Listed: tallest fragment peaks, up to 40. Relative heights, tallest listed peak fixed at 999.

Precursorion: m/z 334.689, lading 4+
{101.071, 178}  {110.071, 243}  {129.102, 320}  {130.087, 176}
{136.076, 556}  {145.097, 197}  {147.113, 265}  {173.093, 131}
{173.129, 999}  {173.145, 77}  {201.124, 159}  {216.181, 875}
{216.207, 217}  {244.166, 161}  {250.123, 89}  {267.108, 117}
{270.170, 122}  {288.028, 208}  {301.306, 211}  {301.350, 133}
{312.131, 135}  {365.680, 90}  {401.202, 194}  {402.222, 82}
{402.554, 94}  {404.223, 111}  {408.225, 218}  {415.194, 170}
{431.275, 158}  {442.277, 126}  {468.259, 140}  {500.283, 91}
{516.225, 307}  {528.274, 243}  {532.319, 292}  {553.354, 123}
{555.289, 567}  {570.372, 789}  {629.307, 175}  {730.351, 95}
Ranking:
1. LERELYTQRK (secure, 98%)
Chemical formula: C58H98N18O18
Calculated mass: 1334.7306 Da
Matched intensity: 26%
Cleavages seen: 5 of 9
Protein match: Protein LZIC (Lzic, Q8K3C3)
Measured neutral mass: 1334.727 Da
Stretches of unproven order: E2-E4, L5-Y6, Q8-R9
Assigned peaks: 147.11 = y1, 431.28 = y3, 532.32 = y4, 408.23 = y9 3+, 528.27 = b4, 129.10 = y1-H2O, 130.09 = y1-NH3, 500.28 = a4, 101.07 = Imm-Q, 136.08 = Imm-Y

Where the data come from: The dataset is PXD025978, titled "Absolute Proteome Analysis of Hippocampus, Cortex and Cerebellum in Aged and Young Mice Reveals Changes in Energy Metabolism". Material from Mus musculus was analysed. Sample conditions: strain: C57BL/10J; extract: SDS lysate, MED FASP LysC and trypsin digest. Digest: trypsin. The fragmentation method was HCD, and the measurements were made on Q Exactive HF.